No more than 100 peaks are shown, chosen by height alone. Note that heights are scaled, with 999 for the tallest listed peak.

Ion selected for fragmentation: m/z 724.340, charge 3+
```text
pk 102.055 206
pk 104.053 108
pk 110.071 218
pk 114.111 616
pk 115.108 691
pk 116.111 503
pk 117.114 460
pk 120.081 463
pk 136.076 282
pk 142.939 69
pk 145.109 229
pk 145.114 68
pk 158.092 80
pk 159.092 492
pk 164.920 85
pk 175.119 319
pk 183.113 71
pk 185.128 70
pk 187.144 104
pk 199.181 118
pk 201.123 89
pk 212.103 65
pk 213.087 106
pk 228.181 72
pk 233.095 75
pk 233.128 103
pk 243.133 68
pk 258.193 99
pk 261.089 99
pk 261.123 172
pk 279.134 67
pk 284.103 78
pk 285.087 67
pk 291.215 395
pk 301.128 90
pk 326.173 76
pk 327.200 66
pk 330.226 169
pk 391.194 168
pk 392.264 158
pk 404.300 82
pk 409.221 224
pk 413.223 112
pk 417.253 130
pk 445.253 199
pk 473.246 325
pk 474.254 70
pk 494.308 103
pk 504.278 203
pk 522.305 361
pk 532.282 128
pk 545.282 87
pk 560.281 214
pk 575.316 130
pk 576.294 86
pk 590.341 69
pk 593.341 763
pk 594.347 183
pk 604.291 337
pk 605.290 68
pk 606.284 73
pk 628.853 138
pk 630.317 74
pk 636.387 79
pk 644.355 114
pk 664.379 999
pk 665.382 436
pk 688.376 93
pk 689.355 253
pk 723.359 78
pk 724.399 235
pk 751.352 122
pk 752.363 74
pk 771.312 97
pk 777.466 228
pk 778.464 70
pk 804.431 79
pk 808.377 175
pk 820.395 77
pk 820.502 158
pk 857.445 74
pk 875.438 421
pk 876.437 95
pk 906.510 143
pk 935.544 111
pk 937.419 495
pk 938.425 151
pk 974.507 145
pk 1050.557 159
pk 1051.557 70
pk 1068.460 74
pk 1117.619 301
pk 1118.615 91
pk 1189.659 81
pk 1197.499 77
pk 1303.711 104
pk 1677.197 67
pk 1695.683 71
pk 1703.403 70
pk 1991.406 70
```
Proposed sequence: (itraq4)-AEQMFGEMEVWNAISER
Confidence in the match: 99%
Formula: C91[13C]3H143N24[15N]O30S2
Intensity explained: 44%
Cleavages seen: 13 of 16
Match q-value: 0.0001
Organism: Mus musculus
What each peak is:
175.119: y1
391.194: y3
504.278: y4
575.316: y5
689.355: y6
875.438: y7
974.507: y8
473.246: b3
604.291: b4
751.352: b5
808.377: b6
937.419: b7
1068.460: b8
1197.499: b9
158.092: y1-NH3
445.253: a3
576.294: a4
723.359: a5
102.055: E immonium
104.053: M immonium
120.081: F immonium
159.092: W immonium
145.109: cleaved tag
114.111: tag reporter
115.108: tag reporter
116.111: tag reporter
117.114: tag reporter
474.254: b3 iso1
605.290: b4 iso1
876.437: y7 iso1
938.425: b7 iso1

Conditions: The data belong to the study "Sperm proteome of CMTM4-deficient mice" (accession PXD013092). Source species: Mus musculus. Sample details: material: sperm; itraq mix: Cmtm4 knockout and wild type. Cleavage enzyme: trypsin. The spectra were recorded on Q Exactive.